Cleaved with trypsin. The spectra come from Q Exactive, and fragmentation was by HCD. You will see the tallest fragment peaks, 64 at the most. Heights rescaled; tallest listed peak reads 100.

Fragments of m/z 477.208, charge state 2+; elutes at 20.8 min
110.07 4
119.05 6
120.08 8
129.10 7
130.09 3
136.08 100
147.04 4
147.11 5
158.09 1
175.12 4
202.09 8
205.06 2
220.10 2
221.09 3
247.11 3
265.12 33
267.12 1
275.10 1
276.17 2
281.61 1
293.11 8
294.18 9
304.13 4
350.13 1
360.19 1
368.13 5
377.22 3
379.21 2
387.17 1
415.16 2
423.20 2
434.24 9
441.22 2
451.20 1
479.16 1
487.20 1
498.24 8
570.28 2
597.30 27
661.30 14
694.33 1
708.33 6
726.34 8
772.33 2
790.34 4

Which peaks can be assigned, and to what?
m/z 120.08: Imm-F
m/z 129.10: y1-H2O
m/z 130.09: y1-NH3
m/z 136.08: Imm-Y
m/z 147.11: y1
m/z 205.06: internal-GM(+15.99)
m/z 221.09: internal-YG
m/z 265.12: a2
m/z 275.10: b2-H2O
m/z 276.17: y2-H2O
m/z 293.11: b2
m/z 294.18: y2
m/z 350.13: internal-EYG
m/z 368.13: internal-YGM(+15.99)
m/z 377.22: y3-CH4SO
m/z 387.17: y6-NH3^2+
m/z 423.20: y3-H2O
m/z 434.24: y4-CH4SO
m/z 441.22: y3
m/z 498.24: y4
m/z 597.30: y5-CH4SO
m/z 661.30: y5
m/z 726.34: y6-CH4SO
m/z 772.33: y6-H2O
m/z 790.34: y6

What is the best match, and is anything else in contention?
YEYGM(+15.99)FK
ID confidence: 0.99

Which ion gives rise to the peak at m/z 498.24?
m/z 498.24 is assigned as y4, that is, the last 4 residues (GMFK), charge 1+.

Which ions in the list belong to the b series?
b2.